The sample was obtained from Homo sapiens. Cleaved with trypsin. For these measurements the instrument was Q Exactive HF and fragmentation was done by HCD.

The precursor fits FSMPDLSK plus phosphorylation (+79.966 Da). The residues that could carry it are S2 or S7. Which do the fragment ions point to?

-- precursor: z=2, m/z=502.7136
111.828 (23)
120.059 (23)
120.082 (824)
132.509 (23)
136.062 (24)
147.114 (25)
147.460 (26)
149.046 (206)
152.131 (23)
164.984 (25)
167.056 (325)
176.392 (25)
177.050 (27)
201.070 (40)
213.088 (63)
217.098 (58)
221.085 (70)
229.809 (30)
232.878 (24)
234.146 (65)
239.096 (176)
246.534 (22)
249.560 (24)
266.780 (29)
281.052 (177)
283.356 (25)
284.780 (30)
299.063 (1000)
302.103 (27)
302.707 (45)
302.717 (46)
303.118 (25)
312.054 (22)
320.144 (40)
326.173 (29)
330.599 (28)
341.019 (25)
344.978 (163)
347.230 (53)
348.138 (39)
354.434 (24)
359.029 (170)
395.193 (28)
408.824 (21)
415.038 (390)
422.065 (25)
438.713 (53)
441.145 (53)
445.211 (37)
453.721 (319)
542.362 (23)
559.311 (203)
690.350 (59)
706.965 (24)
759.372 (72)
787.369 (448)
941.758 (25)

The fragment evidence, y2 at 234.146, y5 at 559.311 and y6 at 690.350, agrees with S2 but not with S7. site: S2 | peptide: FS(+79.97)MPDLSK.

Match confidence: very high, 99%
Matched peaks:
120.082 → Imm-F
453.721 → prec-H3PO4 2+
559.311 → y5
759.372 → y7-H3PO4
234.146 → y2
690.350 → y6
217.098 → b2-H3PO4
347.230 → y3
348.138 → b3-H3PO4
326.173 → int. PDL
147.114 → y1